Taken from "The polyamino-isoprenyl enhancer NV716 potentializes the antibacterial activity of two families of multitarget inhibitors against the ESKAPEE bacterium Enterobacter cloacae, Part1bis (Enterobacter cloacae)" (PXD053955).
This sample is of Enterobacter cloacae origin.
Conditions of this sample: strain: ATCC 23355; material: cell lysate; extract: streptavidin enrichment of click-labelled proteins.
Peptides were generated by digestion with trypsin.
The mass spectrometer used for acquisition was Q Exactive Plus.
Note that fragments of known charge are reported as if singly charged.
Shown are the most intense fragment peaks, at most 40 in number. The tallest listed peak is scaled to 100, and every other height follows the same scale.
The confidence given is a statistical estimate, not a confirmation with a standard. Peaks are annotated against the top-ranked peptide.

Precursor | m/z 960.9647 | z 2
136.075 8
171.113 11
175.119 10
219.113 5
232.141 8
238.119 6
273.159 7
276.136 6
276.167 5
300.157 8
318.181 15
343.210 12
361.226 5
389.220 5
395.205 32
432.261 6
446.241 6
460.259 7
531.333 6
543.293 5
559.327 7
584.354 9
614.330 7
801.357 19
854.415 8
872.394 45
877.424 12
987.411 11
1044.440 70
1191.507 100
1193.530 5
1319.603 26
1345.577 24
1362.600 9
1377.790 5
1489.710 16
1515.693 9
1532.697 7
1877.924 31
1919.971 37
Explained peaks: no assignments
Plausible peptides: no reliable match
Neutral mass: 1919.915 Da